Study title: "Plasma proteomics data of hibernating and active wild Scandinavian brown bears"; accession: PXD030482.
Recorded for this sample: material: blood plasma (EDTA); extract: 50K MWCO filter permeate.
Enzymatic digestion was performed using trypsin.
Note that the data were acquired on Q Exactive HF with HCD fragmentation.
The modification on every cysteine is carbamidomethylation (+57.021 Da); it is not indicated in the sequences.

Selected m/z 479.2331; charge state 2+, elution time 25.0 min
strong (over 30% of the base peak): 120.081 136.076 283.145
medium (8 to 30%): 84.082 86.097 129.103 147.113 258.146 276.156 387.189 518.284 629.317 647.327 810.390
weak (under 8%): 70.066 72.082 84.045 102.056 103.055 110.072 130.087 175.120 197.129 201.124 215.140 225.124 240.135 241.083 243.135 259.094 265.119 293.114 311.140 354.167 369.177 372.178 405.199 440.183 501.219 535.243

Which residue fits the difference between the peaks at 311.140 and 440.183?
For a gap of 129.043, the match is glutamate (E), with residue mass 129.043.

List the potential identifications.
- FYELEEK (prob. 0.99)

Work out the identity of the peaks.
mz,ion
84.05,immonium E-18
84.08,immonium K-17
86.10,immonium L/I
102.06,immonium E
120.08,immonium F
129.10,y1-18
130.09,y1-17
136.08,immonium Y
147.11,y1
215.14,internal EL-28
225.12,internal EL-18
241.08,internal EE-18
243.14,internal EL
258.15,y2-18
259.09,internal EE
265.12,internal YE-28
276.16,y2
283.15,a2
293.11,internal YE
311.14,b2
354.17,internal ELE-18
372.18,internal ELE
387.19,y3-18
405.20,y3
440.18,b3
501.22,internal ELEE
518.28,y4
535.24,internal YELE
629.32,y5-18
647.33,y5
810.39,y6